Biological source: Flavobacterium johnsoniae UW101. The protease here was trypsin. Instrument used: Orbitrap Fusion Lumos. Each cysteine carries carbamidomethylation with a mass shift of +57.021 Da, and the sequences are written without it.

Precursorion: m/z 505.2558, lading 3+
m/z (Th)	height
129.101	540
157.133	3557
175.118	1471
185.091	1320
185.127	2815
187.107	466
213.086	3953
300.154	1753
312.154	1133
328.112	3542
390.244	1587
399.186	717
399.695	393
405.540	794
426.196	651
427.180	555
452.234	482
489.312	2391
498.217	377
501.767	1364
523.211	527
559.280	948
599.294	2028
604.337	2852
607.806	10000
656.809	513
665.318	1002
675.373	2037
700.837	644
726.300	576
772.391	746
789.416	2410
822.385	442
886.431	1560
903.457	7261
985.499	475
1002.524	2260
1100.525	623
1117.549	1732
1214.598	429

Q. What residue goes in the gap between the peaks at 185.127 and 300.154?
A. The gap comes to 115.027. The residue that fits is aspartate (D), residue mass 115.027.

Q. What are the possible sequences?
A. IADPDVNNADVSKR
Estimated confidence: 0.99

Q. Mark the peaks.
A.
y1 175.118
y3 390.244
y4 489.312
y5 604.337
y6 675.373
y7 789.416
y8 903.457
y8 2+ 452.234
y9 1002.524
y9 2+ 501.767
y10 1117.549
y10 2+ 559.280
y11 1214.598
y11 2+ 607.806
y11 3+ 405.540
y12 2+ 665.318
y13 2+ 700.837
b2 185.127
b3 300.154
y7-NH3 772.391
y8-NH3 886.431
y9-NH3 985.499
y10-NH3 1100.525
y11-NH3 2+ 599.294
y12-NH3 2+ 656.809
a2 157.133
internal DP-CO 185.091
internal VS 187.107
internal DP 213.086
internal PDV 312.154
internal DPD 328.112
internal PDVN 426.196
internal DPDV 427.180